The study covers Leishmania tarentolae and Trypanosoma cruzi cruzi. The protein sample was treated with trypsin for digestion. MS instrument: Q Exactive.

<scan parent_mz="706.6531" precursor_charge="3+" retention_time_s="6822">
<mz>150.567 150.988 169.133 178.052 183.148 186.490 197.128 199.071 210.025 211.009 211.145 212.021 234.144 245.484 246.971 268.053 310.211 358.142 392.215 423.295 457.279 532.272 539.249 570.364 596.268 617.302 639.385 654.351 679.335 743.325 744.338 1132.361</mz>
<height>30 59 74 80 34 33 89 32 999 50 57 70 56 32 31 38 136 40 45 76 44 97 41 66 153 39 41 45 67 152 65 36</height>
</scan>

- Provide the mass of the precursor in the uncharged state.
  2116.937 Da, i.e. (m/z − 1.00728) × 3.

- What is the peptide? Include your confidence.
    IPVIFC[Carbamidomethyl]C[Carbamidomethyl]ENNQFGM[Oxidation]GTSK - confident

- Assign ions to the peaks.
  183.15  a2
211.15  b2
234.14  y2
310.21  b3
392.22  y4
423.30  b4
457.28  int PVIF
532.27  y6-CH4SO
539.25  y5
570.36  b5
596.27  y6
679.34  y7-CH4SO

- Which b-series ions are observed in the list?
  b2, b3, b4 and b5.

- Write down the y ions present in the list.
  y2, y4, y5 and y6.

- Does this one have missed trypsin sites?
  None present.